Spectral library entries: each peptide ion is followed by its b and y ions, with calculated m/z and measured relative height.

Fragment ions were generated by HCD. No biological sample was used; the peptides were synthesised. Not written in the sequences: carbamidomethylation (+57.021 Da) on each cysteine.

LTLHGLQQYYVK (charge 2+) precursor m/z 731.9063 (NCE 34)
(147.1128 0.552) "y1"
(215.1390 0.261) "b2"
(246.1812 0.335) "y2"
(382.2267 0.022) "b7++"
(409.2445 0.240) "y3"
(446.2560 0.110) "b8++"
(465.2820 0.148) "b4"
(522.3035 0.168) "b5"
(527.7877 0.076) "b9++"
(568.2984 0.767) "y9++"
(572.3079 0.161) "y4"
(624.8404 0.105) "y10++"
(635.3875 0.127) "b6"
(675.3643 0.068) "y11++"
(700.3665 0.138) "y5"
(763.4461 0.205) "b7"
(828.4250 0.125) "y6"
(891.5047 0.419) "b8"
(941.5091 0.187) "y7"
(998.5306 1.000) "y8"
(1054.5680 0.460) "b9"
(1135.5895 0.417) "y9"
(1217.6313 0.255) "b10"
(1248.6736 0.089) "y10"
(1316.6997 0.065) "b11"

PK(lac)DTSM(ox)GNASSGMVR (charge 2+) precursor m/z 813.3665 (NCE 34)
(175.1190 0.761) "y1"
(274.1874 0.118) "y2"
(298.1761 0.942) "b2"
(413.2031 1.000) "b3"
(514.2507 0.224) "b4"
(549.2814 0.279) "y5"
(636.3134 0.459) "y6"
(707.3505 0.264) "y7"
(821.3934 0.289) "y8"
(878.4149 0.707) "y9"
(1025.4503 0.178) "y10"
(1112.4823 0.270) "y11"
(1213.5300 0.213) "y12"
(1328.5569 0.570) "y13"
(1528.6730 0.131) "y14"

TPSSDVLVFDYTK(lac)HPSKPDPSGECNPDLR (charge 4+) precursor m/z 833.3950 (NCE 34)
(175.1190 0.185) "y1"
(199.1077 0.254) "b2"
(250.6450 0.014) "y4++"
(286.1397 0.112) "b3"
(288.2030 1.000) "y2"
(373.1718 0.023) "b4"
(488.1987 0.148) "b5"
(500.2827 0.151) "y4"
(587.2672 0.154) "b6"
(614.3256 0.071) "y5"
(700.3512 0.128) "b7"
(774.3563 0.047) "y6"
(799.4196 0.081) "b8"
(834.8859 0.013) "y15++"
(960.4203 0.195) "y8"
(1061.5150 0.051) "b10"

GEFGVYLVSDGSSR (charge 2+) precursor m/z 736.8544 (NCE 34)
(175.1190 0.143) "y1"
(187.0713 0.111) "b2"
(262.1510 0.020) "y2"
(334.1397 0.055) "b3"
(349.1830 0.021) "y3"
(391.1612 0.154) "b4"
(406.2045 0.384) "y4"
(490.2296 0.045) "b5"
(521.2314 0.083) "y5"
(608.2634 0.414) "y6"
(653.2930 0.013) "b6"
(707.3318 0.425) "y7"
(708.3437 0.099) "y13++"
(766.3770 0.016) "b7"
(820.4159 0.442) "y8"
(983.4792 1.000) "y9"
(1082.5476 0.113) "y10"
(1139.5691 0.223) "y11"
(1286.6376 0.047) "y12"

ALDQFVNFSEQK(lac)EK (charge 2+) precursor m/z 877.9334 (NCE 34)
(147.1128 0.335) "y1"
(185.1284 0.575) "b2"
(276.1554 0.151) "y2"
(300.1554 0.303) "b3"
(428.2140 0.173) "b4"
(476.2715 0.473) "y3"
(575.2824 0.151) "b5"
(604.3301 0.256) "y4"
(733.3727 0.224) "y5"
(820.4047 0.708) "y6"
(967.4731 0.446) "y7"
(1081.5160 1.000) "y8"
(1180.5845 0.688) "y9"
(1327.6528 0.404) "y10"
(1570.7384 0.100) "y12"

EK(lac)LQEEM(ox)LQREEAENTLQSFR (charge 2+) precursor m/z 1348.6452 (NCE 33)
(175.1190 1.000) "y1"
(322.1874 0.210) "y2"
(330.1660 0.400) "b2"
(409.2194 0.264) "y3"
(443.2500 0.255) "b3"
(537.2780 0.335) "y4"
(650.3621 0.188) "y5"
(751.4097 0.296) "y6"
(865.4526 0.822) "y7"
(994.4952 0.187) "y8"
(998.9733 0.164) "y16++"
(1065.5323 0.940) "y9"
(1194.5750 0.446) "y10"
(1323.6176 0.338) "y11"
(1631.7582 0.145) "b12"

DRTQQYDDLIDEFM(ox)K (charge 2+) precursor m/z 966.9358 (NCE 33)
(147.1128 0.344) "y1"
(272.1353 0.078) "b2"
(294.1482 0.350) "y2"
(441.2166 0.286) "y3"
(501.2416 0.130) "b4"
(511.7123 0.108) "b8++"
(568.2543 0.114) "b9++"
(570.2592 0.139) "y4"
(629.3002 0.277) "b5"
(685.2861 0.094) "y5"
(792.3635 0.177) "b6"
(907.3904 0.539) "b7"
(1022.4174 1.000) "b8"
(1135.5015 0.750) "b9"
(1248.5854 0.434) "b10"
(1363.6124 0.785) "b11"
(1492.6550 0.417) "b12"
(1639.7235 0.207) "b13"
(1786.7589 0.075) "b14"

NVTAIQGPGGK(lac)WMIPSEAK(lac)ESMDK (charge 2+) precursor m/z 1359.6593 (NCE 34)
(147.1128 0.058) "y1"
(214.1186 0.365) "b2"
(262.1397 0.092) "y2"
(315.1663 0.151) "b3"
(386.2034 0.232) "b4"
(393.1802 0.067) "y3"
(480.2122 0.178) "y4"
(499.2875 0.094) "b5"
(609.2549 0.175) "y5"
(684.3675 0.042) "b7"
(809.3710 0.125) "y6"
(880.4081 0.139) "y7"
(1009.4506 0.057) "y8"
(1096.4827 0.048) "y9"
(1193.5354 1.000) "y10"
(1306.6195 0.102) "y11"
(1437.6600 0.057) "y12"
(1623.7393 0.053) "y13"

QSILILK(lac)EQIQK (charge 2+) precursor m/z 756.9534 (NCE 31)
(147.1128 0.276) "y1"
(216.0979 0.369) "b2"
(275.1714 0.197) "y2"
(329.1819 0.627) "b3"
(388.2554 0.204) "y3"
(434.7787 0.002) "b7++"
(442.2660 0.268) "b4"
(479.7820 0.045) "y7++"
(516.3140 0.159) "y4"
(536.3240 0.022) "y8++"
(555.3501 0.094) "b5"
(592.8661 0.008) "y9++"
(645.3566 0.361) "y5"
(668.4341 0.015) "b6"
(845.4727 0.546) "y6"
(868.5502 0.016) "b7"
(958.5568 1.000) "y7"
(997.5928 0.019) "b8"
(1071.6409 0.524) "y8"
(1125.6514 0.011) "b9"
(1184.7249 0.394) "y9"
(1238.7355 0.013) "b10"
(1297.8090 0.087) "y10"
(1384.8409 0.024) "y11"

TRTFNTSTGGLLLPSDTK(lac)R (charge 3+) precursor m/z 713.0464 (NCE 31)
(175.1190 0.069) "y1"
(180.1055 0.002) "b3++"
(258.1561 0.016) "b2"
(375.2350 0.006) "y2"
(388.2009 0.321) "y6++"
(404.7010 0.001) "b7++"
(444.7429 0.048) "y7++"
(455.2249 0.010) "b8++"
(476.2827 0.083) "y3"
(483.7356 0.006) "b9++"
(506.2722 0.012) "b4"
(512.2463 0.046) "b10++"
(557.8270 0.013) "y9++"
(568.7884 0.042) "b11++"
(591.3097 0.029) "y4"
(620.3151 0.020) "b5"
(625.3304 0.013) "b12++"
(678.3417 0.092) "y5"
(721.3628 0.019) "b6"
(775.3945 1.000) "y6"
(808.3948 0.030) "b7"
(831.4283 0.007) "b16++"
(888.4785 0.161) "y7"
(909.4424 0.021) "b8"
(940.4916 0.003) "y17++"
(966.4639 0.005) "b9"
(1001.5626 0.069) "y8"
(1018.5422 0.003) "y18++"
(1023.4854 0.133) "b10"
(1114.6466 0.007) "y9"
(1136.5695 0.214) "b11"
(1171.6681 0.008) "y10"
(1249.6536 0.156) "b12"
(1329.7373 0.002) "y12"
(1362.7375 0.033) "b13"
(1661.8494 0.002) "b16"

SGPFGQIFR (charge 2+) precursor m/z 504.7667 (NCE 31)
(145.0608 0.090) "b2"
(175.1190 0.207) "y1"
(242.1135 0.173) "b3"
(322.1874 0.164) "y2"
(384.2136 0.024) "y6++"
(432.7400 0.667) "y7++"
(435.2714 0.124) "y3"
(446.2034 0.014) "b5"
(461.2507 0.085) "y8++"
(563.3300 0.150) "y4"
(574.2620 0.005) "b6"
(620.3515 1.000) "y5"
(687.3461 0.005) "b7"
(767.4199 0.757) "y6"
(834.4145 0.003) "b8"
(864.4727 0.129) "y7"
(921.4941 0.015) "y8"

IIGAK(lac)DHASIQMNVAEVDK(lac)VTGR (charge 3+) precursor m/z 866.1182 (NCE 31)
(175.1190 1.000) "y1"
(227.1754 0.405) "b2"
(284.1969 0.134) "b3"
(333.1881 0.297) "y3"
(355.2340 0.048) "b4"
(374.2034 0.034) "y6++"
(423.7376 0.059) "y7++"
(432.2565 0.112) "y4"
(483.2562 0.109) "b9++"
(488.2589 0.017) "y8++"
(523.7775 0.018) "y9++"
(539.7982 0.020) "b10++"
(555.3501 0.041) "b5"
(630.3331 0.357) "y11++"
(632.3726 0.225) "y5"
(669.3477 0.034) "b12++"
(670.3770 0.054) "b6"
(695.8534 0.034) "y12++"
(726.3692 0.168) "b13++"
(747.3995 0.586) "y6"
(775.9034 0.105) "b14++"
(807.4359 0.113) "b7"
(816.4247 0.013) "y14++"
(846.4680 0.346) "y7"
(875.9432 0.054) "b16++"
(878.4730 0.117) "b8"
(895.4593 0.023) "y16++"
(925.4775 0.024) "b17++"
(965.5051 0.037) "b9"
(975.5106 0.356) "y8"
(1046.5476 0.655) "y9"
(1078.5891 0.045) "b10"
(1121.5603 0.009) "y19++"
(1132.5833 0.019) "b20++"
(1145.6161 0.203) "y10"
(1185.5895 0.034) "y21++"
(1206.6477 0.072) "b11"
(1259.6591 0.099) "y11"
(1337.6882 0.008) "b12"
(1390.6995 0.016) "y12"
(1451.7311 0.024) "b13"

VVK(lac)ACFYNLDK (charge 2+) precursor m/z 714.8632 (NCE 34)
(147.1128 0.552) "y1"
(199.1441 0.656) "b2"
(262.1397 0.681) "y2"
(375.2238 0.443) "y3"
(399.2602 0.905) "b3"
(470.2973 0.130) "b4"
(489.2667 1.000) "y4"
(652.3301 0.825) "y5"
(799.3985 0.819) "y6"